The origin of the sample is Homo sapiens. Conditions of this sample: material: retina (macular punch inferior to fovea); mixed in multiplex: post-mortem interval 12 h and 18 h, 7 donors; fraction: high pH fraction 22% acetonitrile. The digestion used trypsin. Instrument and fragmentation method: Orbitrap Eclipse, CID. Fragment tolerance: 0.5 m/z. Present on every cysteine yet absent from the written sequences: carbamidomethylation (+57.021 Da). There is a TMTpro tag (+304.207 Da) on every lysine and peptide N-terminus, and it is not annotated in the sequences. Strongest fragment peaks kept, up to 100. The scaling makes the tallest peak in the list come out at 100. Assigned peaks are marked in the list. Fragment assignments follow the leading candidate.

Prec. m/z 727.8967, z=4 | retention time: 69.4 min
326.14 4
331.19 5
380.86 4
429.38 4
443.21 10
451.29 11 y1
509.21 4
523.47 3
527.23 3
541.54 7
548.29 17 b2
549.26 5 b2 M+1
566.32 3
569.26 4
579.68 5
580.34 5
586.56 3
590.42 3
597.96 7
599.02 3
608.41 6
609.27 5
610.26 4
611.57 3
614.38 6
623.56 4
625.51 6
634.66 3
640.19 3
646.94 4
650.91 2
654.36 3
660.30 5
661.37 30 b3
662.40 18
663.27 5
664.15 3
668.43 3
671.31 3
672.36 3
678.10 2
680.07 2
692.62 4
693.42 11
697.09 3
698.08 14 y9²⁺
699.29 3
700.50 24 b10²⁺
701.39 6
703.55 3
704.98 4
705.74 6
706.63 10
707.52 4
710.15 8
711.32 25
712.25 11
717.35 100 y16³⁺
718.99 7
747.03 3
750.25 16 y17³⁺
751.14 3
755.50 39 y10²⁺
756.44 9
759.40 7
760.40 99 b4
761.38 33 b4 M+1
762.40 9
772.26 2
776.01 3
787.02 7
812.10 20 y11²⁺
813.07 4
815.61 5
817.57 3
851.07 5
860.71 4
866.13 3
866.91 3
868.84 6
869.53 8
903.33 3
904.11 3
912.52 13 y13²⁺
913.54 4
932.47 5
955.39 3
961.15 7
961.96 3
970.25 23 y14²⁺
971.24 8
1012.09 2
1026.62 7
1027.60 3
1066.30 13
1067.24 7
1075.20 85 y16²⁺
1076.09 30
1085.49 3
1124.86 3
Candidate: NEIVPIDSNLDAEILQDHHK - 99%
Mods: only the fixed ones
Formula: C115[13C]14H208N30[15N]4O41
Calculated mass: 2907.5587 Da
Intensity explained: 53%
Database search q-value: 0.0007